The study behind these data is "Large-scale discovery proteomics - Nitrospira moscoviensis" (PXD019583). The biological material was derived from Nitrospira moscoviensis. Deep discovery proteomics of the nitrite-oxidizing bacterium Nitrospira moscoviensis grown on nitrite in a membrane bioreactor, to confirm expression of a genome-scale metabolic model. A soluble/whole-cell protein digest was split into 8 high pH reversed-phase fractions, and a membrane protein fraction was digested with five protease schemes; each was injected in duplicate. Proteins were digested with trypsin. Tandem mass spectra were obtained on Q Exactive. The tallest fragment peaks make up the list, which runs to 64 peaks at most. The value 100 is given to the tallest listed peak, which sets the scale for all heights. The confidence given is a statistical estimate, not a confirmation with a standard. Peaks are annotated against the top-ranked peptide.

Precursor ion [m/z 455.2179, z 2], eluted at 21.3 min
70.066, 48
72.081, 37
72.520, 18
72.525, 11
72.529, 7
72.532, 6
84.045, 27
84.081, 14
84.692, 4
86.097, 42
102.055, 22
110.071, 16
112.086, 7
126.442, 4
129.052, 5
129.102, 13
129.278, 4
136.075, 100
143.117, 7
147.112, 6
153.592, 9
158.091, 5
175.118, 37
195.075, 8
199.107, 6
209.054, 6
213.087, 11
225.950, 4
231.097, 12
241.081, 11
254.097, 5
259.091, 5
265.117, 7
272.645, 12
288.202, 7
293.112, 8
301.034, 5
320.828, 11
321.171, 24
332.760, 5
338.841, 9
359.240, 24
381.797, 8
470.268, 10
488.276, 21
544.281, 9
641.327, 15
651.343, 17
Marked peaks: 84.045 -> Imm-E-H2O, 86.097 -> Imm-L/I, 102.055 -> a1, 112.086 -> Imm-R-NH3, 136.075 -> Imm-Y, 158.091 -> y1-NH3, 175.118 -> y1, 231.097 -> a2, 241.081 -> b2-H2O, 259.091 -> b2, 265.117 -> internal EY-CO, 288.202 -> y2, 293.112 -> internal EY, 359.240 -> y3, 470.268 -> y4-H2O, 488.276 -> y4, 651.343 -> y5
ID: EEYEAIR (firm)
Mods: none
Molecular formula: C39H60N10O15
Precursor mass error: -3.0 ppm
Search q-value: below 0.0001
Source protein: Ribonuclease G (rng, A0A0K2G8M1)
Location: 250-256
Neutral mass: 908.421 Da
Residues the ladder does not order: none